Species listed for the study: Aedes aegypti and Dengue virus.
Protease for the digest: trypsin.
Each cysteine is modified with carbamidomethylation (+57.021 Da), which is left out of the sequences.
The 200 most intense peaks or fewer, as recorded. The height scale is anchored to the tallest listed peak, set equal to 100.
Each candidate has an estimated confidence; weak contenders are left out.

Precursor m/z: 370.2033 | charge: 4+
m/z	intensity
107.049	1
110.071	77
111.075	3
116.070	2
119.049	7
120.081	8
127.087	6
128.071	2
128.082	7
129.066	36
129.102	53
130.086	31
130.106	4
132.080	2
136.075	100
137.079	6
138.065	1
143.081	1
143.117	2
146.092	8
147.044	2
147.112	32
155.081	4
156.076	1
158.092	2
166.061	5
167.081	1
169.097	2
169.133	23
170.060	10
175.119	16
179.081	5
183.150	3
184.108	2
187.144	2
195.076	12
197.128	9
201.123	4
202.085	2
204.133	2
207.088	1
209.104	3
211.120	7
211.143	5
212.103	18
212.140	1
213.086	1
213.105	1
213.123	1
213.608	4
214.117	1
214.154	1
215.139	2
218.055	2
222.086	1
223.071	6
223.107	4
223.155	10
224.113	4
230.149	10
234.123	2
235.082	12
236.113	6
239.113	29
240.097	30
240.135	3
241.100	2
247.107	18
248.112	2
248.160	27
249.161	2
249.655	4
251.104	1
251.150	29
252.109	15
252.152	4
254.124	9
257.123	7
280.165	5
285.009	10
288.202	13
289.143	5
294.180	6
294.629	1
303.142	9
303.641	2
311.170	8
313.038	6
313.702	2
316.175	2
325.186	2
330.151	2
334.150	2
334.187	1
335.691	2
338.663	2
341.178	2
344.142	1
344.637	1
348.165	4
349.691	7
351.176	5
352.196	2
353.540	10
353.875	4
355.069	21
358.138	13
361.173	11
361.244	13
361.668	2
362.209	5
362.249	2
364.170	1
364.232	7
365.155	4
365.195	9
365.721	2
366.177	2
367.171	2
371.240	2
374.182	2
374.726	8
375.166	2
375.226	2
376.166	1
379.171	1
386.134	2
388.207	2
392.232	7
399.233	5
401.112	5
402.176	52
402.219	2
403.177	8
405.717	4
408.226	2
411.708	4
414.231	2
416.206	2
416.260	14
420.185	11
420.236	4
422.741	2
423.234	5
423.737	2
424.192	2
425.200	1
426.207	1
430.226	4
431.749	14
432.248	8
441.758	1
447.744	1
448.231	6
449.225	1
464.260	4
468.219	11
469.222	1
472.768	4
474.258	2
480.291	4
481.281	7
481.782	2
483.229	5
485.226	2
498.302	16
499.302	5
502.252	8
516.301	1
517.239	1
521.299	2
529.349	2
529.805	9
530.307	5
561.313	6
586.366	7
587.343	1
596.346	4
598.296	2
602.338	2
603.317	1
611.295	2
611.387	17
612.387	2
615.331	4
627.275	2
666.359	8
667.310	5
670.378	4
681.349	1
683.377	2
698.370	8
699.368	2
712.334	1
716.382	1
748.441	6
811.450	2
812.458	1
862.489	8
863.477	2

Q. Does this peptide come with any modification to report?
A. No, nothing to report.

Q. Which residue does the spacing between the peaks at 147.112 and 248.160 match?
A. Gap: 101.048 | Match: threonine (T) | Residue mass: 101.048

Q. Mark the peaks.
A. 147.112 [y1+ +K], 248.160 [y2+ +T], 361.244 [y3+ +L], 498.302 [y4+ +H], 249.655 [y4++], 611.387 [y5+ +L], 748.441 [y6+ +H], 374.726 [y6++], 862.489 [y7+ +N], 431.749 [y7++], 481.281 [y8++ +V], 529.805 [y9++ +P], 353.540 [y9+++], 257.123 [b2+ +QQ], 420.185 [b3+ +Y], 517.239 [b4+ +P], 129.102 [y1-H2O+], 130.086 [y1-NH3+], 230.149 [y2-H2O+], 116.070 [y2-NH3++], 480.291 [y4-H2O+], 365.721 [y6-H2O++], 422.741 [y7-H2O++], 423.234 [y7-NH3++], 472.768 [y8-NH3++], 521.299 [y9-NH3++], 602.338 [y10-H2O++], 666.359 [y11-H2O++], 239.113 [b2-H2O+], 240.097 [b2-NH3+], 402.176 [b3-H2O+], 598.296 [b5-H2O+], 712.334 [b6-H2O+], 425.200 [b7-H2O++], 169.133 [PV-CO internal], 187.144 [LT-CO internal], 197.128 [PV internal], 214.117 [VN internal], 215.139 [LT internal], 223.155 [HL-CO internal], 224.113 [NH-CO internal], 251.150 [HL internal], 252.109 [NH internal], 311.170 [PVN internal], 334.187 [HLT-H2O internal], 351.176 [VNH internal], 352.196 [HLT internal], 364.232 [LHL internal], 365.195 [NHL internal], 388.207 [HLH internal], 448.231 [PVNH internal], 464.260 [VNHL internal], 502.252 [NHLH internal], 561.313 [PVNHL internal], 698.370 [PVNHLH internal], 110.071 [imm(H)], 136.075 [imm(Y)], 111.075 [imm(H) iso1], 130.106 [y1-H2O+ iso1], 137.079 [imm(Y) iso1], 241.100 [b2-NH3+ iso1], 249.161 [y2+ iso1], 252.152 [HL internal iso1], 353.875 [y9+++ iso1], 362.249 [y3+ iso1], 375.226 [y6++ iso1], 403.177 [b3-H2O+ iso1], 423.737 [y7-NH3++ iso1], 432.248 [y7++ iso1], 481.782 [y8++ iso1], 499.302 [y4+ iso1], 530.307 [y9++ iso1], 612.387 [y5+ iso1], 699.368 [PVNHLH internal iso1]

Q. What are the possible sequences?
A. QQYPVNHLHLTK [almost certain]

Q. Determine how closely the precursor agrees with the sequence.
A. Theoretical m/z 370.2032; mass error +0.2 ppm.